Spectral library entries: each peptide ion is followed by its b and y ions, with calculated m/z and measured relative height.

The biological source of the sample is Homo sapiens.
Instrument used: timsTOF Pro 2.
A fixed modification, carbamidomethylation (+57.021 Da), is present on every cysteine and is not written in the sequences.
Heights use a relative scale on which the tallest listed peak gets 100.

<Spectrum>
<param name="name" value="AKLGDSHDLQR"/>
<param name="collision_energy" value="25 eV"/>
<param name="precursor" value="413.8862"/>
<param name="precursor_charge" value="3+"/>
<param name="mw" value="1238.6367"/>
<mz>303.178 334.677 378.193 416.262 435.707 464.218 520.760 531.289 572.304 584.807 668.347 755.379 870.406 927.428 1040.512</mz>
<intensity>20 50 30 100 28 32 30 63 19 19 28 22 12 7 40</intensity>
<ion>"y2" "y5^2" "y6^2" "y3" "y7^2" "y8^2" "y9^2" "y4" "b6" "y10^2" "y5" "y6" "y7" "y8" "y9"</ion>
</Spectrum>

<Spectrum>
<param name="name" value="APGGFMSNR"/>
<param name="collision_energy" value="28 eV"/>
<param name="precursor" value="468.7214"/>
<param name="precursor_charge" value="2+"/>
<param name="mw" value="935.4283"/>
<mz>289.162 376.194 507.234 654.303 711.324 768.346 865.398</mz>
<intensity>88 80 100 77 13 51 13</intensity>
<ion>"y2" "y3" "y4" "y5" "y6" "y7" "y8"</ion>
</Spectrum>

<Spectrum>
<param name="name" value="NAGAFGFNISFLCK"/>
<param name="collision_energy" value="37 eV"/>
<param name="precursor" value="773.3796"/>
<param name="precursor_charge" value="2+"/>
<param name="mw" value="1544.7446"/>
<mz>243.109 307.143 314.146 420.228 461.214 518.236 567.296 654.328 665.304 767.412 779.347 881.455 979.463 1028.523 1085.545 1232.613 1303.650 1360.672 1399.646</mz>
<intensity>30 41 44 30 7 39 17 37 18 41 7 34 8 20 57 100 25 39 9</intensity>
<ion>"b3" "y2" "b4" "y3" "b5" "b6" "y4" "y5" "b7" "y6" "b8" "y7" "b10" "y8" "y9" "y10" "y11" "y12" "b13"</ion>
</Spectrum>

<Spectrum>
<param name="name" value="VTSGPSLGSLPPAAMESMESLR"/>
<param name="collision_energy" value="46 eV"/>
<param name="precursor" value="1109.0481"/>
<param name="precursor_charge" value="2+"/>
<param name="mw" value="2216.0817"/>
<mz>345.177 375.235 504.278 529.262 642.346 699.367 722.350 899.483 982.433 1318.613</mz>
<intensity>100 66 40 65 18 84 34 87 77 47</intensity>
<ion>"b4" "y3" "y4" "b6" "b7" "b8" "y6" "b10" "y8" "y12"</ion>
</Spectrum>

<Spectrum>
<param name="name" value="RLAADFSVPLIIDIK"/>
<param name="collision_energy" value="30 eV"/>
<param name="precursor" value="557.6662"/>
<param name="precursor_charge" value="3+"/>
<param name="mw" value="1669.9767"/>
<mz>260.197 341.230 375.224 406.268 412.267 488.308 527.294 601.392 630.366 674.362 714.476 761.394 811.529 860.462</mz>
<intensity>35 20 10 20 8 46 100 17 33 32 48 53 42 9</intensity>
<ion>"y2" "b3" "y3" "y7^2" "b4" "y4" "b5" "y5" "y11^2" "b6" "y6" "b7" "y7" "b8"</ion>
</Spectrum>

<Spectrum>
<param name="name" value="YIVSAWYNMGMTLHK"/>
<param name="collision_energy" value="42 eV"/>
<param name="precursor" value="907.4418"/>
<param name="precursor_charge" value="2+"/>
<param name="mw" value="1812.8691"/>
<mz>277.155 284.172 376.223 397.256 463.255 498.303 534.292 629.344 686.365 720.372 817.406 931.449 1094.512 1185.540 1280.591 1351.629 1438.661 1537.729</mz>
<intensity>100 42 24 28 24 55 30 10 18 35 20 41 40 24 33 8 73 8</intensity>
<ion>"b2" "y2" "b3" "y3" "b4" "y4" "b5" "y5" "y6" "b6" "y7" "y8" "y9" "b10" "y10" "y11" "y12" "y13"</ion>
</Spectrum>

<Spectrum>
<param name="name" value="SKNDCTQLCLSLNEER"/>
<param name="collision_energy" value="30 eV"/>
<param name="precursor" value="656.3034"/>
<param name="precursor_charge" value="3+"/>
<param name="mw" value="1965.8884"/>
<mz>304.162 445.204 474.216 510.743 547.247 554.232 605.235 654.290 660.331 706.282 747.363 834.341 860.447 947.425 1020.478 1107.456</mz>
<intensity>66 47 65 10 48 50 40 72 71 83 100 13 52 13 66 76</intensity>
<ion>"y2" "b4" "b8^2" "y8^2" "y4" "b9^2" "b5" "b11^2" "y5" "b6" "y6" "b7" "y7" "b8" "y8" "b9"</ion>
</Spectrum>

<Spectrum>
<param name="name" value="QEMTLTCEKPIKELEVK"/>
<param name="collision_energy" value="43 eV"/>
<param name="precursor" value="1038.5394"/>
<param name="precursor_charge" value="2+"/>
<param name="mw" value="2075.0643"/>
<mz>389.149 488.308 603.281 955.582 993.402</mz>
<intensity>39 20 100 34 53</intensity>
<ion>"b3" "y4" "b5" "y8" "b8"</ion>
</Spectrum>

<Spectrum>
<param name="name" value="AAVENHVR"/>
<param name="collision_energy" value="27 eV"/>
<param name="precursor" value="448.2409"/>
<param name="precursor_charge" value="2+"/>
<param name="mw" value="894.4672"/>
<mz>274.187 411.246 525.289 654.332 753.400 824.437</mz>
<intensity>53 100 44 86 12 74</intensity>
<ion>"y2" "y3" "y4" "y5" "y6" "y7"</ion>
</Spectrum>

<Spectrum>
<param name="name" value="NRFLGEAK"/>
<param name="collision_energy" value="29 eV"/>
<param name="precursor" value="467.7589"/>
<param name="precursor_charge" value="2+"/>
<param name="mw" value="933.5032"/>
<mz>218.150 271.151 404.214 418.220 517.298 531.304 588.325 664.366 717.368 788.405</mz>
<intensity>39 47 20 65 27 54 95 8 100 42</intensity>
<ion>"y2" "b2" "y4" "b3" "y5" "b4" "b5" "y6" "b6" "b7"</ion>
</Spectrum>

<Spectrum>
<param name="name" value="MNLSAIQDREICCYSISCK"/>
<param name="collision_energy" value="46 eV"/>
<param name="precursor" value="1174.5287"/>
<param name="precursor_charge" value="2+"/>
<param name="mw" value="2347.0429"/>
<mz>394.175 507.260 873.413 917.386 1475.644</mz>
<intensity>32 87 100 72 32</intensity>
<ion>"y3" "y4" "b8" "y7" "y11"</ion>
</Spectrum>

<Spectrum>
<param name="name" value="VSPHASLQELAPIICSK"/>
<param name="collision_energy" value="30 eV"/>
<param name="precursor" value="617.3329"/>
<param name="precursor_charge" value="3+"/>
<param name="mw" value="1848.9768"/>
<mz>187.108 359.202 394.175 410.719 475.241 492.257 507.260 531.783 579.289 620.344 692.373 717.396 788.433 820.431 901.518 949.474 1030.560 1133.595</mz>
<intensity>10 39 19 52 77 50 35 21 45 32 21 100 22 52 50 81 19 24</intensity>
<ion>"b2" "y6^2" "y3" "b8^2" "b9^2" "b5" "y4" "b10^2" "b6" "y5" "b7" "y6" "y7" "b8" "y8" "b9" "y9" "b11"</ion>
</Spectrum>